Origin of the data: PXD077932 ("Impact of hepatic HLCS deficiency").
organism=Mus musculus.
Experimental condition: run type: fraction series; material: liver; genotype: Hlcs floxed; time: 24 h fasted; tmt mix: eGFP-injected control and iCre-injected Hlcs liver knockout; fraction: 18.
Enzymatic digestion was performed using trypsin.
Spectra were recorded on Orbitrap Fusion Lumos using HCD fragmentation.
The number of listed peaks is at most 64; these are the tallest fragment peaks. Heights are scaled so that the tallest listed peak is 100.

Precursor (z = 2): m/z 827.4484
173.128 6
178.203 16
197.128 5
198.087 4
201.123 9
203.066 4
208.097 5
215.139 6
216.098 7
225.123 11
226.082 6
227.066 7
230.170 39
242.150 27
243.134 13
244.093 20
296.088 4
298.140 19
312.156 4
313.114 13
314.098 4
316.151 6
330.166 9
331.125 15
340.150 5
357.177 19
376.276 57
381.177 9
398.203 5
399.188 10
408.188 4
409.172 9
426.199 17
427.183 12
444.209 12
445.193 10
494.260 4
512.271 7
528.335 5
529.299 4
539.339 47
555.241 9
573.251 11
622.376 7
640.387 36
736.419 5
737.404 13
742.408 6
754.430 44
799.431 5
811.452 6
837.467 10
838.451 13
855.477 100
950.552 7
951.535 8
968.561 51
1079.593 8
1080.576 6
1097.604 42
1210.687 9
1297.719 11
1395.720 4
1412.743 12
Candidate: IQDSLEITNTYK(+229.16)
Probability correct: 99%
Next best: -
Mods: a TMT 6/10/11-plex tag on K12
Molecular formula: C70[13C]4H121N16[15N]O25
Theoretical neutral mass: 1652.8824 Da
Mass error: -0.1 ppm
Bond coverage: 10 of 11
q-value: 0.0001
Source protein: Long-chain fatty acid transport protein 5 (Slc27a5, Q4LDG0)
Order taken from the database: I1-Q2
Peak annotations:
* 855.48 = y5
* 376.28 = y1
* 968.56 = y6
* 539.34 = y2
* 754.43 = y4
* 1097.60 = y7
* 230.17 = cleaved tag
* 640.39 = y3
* 242.15 = b2
* 244.09 = internal QD
* 357.18 = b3
* 298.14 = internal DSL-H2O
* 426.20 = b4-H2O
* 331.13 = internal QDS
* 737.40 = y4-NH3
* 313.11 = internal QDS-H2O
* 838.45 = y5-NH3
* 243.13 = internal LE
* 1412.74 = y10
* 427.18 = b4-NH3
* 444.21 = b4
* 225.12 = b2-NH3
* 1297.72 = y9
* 445.19 = internal DSLE
* 837.47 = y5-H2O
* 201.12 = internal SL
* 1210.69 = y8
* 330.17 = internal SLE
* 1079.59 = y7-H2O
* 951.54 = y6-NH3
* 216.10 = internal TN
* 622.38 = y3-H2O
* 950.55 = y6-H2O
* 316.15 = internal DSL
* 173.13 = internal SL-CO
* 1080.58 = y7-NH3
* 215.14 = internal IT
* 197.13 = internal IT-H2O
* 340.15 = b3-NH3
* 736.42 = y4-H2O
* 203.07 = internal DS
* 1395.72 = y10-NH3
* 312.16 = internal SLE-H2O
* 198.09 = internal TN-H2O